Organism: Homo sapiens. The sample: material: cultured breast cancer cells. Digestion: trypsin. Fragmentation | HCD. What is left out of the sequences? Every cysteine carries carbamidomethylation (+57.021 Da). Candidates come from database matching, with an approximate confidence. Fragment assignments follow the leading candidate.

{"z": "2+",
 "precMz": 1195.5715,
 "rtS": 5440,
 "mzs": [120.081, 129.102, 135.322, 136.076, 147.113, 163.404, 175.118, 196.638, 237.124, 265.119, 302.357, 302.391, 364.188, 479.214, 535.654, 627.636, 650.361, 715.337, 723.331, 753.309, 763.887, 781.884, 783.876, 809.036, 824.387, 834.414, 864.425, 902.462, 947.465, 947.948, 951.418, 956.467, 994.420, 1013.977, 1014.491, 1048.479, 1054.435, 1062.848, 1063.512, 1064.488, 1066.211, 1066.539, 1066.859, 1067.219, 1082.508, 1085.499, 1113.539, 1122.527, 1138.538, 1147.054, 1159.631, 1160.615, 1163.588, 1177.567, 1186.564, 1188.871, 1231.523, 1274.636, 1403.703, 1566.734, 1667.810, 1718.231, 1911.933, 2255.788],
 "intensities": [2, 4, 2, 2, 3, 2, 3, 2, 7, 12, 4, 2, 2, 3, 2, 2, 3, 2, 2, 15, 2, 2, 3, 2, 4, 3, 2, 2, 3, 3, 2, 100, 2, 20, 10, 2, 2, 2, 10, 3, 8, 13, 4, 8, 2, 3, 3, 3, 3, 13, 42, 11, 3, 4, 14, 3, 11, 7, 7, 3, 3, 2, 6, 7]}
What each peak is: y1 +K = 147.113, y5 = 650.361, y10 = 1159.631, y11 +D = 1274.636, y12 +E = 1403.703, y13 +Y = 1566.734, y13++ = 783.876, y14 +T = 1667.810, y14++ = 834.414, y16 +PF = 1911.933, y16++ = 956.467, y17++ +D = 1013.977, y18++ +V = 1063.512, b2 +TY = 265.119, b3 +V = 364.188, b4 +D = 479.214, b6 +PF = 723.331, b7 +T = 824.387, b10 +YED = 1231.523, b19++ = 1122.527, y1-H2O = 129.102, y16-H2O++ = 947.465, y16-NH3++ = 947.948, a2 = 237.124, parent-H2O++ = 1186.564, internal PFTYED = 753.309, Imm-F = 120.081, Imm-Y = 136.076
Peptide call: TYVDPFTYEDPNQAVREFAK - high, 99%
PTMs: none
Molecular formula: C109H156N26O35
Monoisotopic mass: 2389.1226 Da
Precursor error: +2.4 ppm
Explained intensity: 68%
Bonds covered: 10 of 19
Source protein: Ephrin type-A receptor 4 (EPHA4, P54764)
Precursor neutral mass: 2389.128 Da
Order not shown by the fragments: T1-Y2, P5-F6, P11-V15, R16-A19